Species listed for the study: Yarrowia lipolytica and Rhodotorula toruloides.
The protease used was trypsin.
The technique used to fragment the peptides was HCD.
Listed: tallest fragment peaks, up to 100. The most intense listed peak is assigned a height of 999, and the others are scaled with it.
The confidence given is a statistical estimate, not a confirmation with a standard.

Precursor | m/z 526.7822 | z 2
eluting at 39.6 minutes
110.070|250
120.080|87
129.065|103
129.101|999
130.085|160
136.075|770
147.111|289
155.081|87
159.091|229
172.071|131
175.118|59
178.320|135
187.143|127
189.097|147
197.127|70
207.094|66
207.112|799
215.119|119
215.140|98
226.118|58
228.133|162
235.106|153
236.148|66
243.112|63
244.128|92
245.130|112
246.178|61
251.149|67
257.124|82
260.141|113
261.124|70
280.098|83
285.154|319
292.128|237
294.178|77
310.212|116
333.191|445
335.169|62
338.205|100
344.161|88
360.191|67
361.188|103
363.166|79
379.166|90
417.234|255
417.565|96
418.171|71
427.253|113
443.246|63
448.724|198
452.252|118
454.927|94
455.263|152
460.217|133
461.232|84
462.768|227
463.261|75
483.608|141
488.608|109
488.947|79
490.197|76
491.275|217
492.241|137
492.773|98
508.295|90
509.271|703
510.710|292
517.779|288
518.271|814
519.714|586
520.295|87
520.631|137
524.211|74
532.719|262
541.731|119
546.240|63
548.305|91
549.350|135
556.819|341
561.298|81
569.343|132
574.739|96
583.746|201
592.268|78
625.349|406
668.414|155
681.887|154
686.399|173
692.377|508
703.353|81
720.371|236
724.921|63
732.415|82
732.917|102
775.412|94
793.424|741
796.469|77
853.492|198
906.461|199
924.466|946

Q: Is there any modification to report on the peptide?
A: No, there is none to report.

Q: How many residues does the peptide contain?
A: 8 residues in total.

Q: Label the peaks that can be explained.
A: 147.111 is y1, 333.191 is y2, 692.377 is y5, 793.424 is y6, 924.466 is y7, 260.141 is b2, 361.188 is b3, 720.371 is b6, 906.461 is b7, 129.101 is y1-H2O, 130.085 is y1-NH3, 775.412 is y6-H2O, 243.112 is b2-NH3, 344.161 is b3-NH3, 703.353 is b6-NH3, 517.779 is precursor-H2O^2+, 518.271 is precursor-NH3^2+, 360.191 is internal PYV, 136.075 is Imm-Y, 159.091 is Imm-W

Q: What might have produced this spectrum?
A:
1. KMTPYVWK, 95%

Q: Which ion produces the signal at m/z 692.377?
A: Assignment for m/z 692.377: y5, i.e. the last 5 residues (PYVWK), charge 1+.

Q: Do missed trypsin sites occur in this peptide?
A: Missed cleavages: 1; C-terminal to K1.

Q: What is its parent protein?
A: Small ribosomal subunit protein uS2 (FGENESH: predicted gene_3.346, A0A061AVR2, Rhodotorula toruloides), residues 35 to 42.